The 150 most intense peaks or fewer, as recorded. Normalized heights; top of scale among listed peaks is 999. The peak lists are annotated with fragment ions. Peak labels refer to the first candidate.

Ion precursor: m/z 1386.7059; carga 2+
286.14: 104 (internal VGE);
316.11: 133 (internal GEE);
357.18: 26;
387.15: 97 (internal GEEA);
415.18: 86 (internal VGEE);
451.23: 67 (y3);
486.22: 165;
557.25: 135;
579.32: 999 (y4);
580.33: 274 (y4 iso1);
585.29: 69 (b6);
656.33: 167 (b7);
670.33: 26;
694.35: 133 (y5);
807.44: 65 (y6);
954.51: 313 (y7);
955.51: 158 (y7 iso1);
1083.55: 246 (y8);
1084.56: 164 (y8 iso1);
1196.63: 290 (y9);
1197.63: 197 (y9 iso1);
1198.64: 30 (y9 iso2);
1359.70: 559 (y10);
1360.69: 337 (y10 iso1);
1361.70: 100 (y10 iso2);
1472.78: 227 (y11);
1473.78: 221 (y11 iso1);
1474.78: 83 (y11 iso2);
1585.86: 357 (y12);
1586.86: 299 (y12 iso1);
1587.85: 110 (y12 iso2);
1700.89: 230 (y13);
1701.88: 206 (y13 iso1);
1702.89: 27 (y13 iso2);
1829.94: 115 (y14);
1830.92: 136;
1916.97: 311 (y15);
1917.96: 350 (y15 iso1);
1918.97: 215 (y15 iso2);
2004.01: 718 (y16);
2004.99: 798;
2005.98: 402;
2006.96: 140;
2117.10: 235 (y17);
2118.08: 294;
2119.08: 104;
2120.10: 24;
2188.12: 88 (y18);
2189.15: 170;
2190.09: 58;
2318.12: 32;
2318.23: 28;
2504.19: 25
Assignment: AVVGEEALSSEDLLYLEFLDKFER, 99%
Modified residues: none; Formula: C126H194N28O42; Calculated monoisotopic mass: 2771.3905 Da; Share of listed intensity explained: 77%; Bond coverage: 16 of 23; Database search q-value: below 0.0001; Neutral mass: 2771.397 Da

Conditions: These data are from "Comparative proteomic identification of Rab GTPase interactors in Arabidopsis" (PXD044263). The biological source of the sample is Arabidopsis thaliana. Experimental condition: strain: Col-0; material: roots; treatment: naphthyl acetic acid; dose: 5 µM; time: 3 days after treatment (17 days growth); medium: 0.3x Murashige and Skoog, 1% sucrose, liquid; extract: anti-GFP co-immunoprecipitation of crosslinked microsomes. Digestion enzyme: trypsin. What were the spectra measured on? Q Exactive.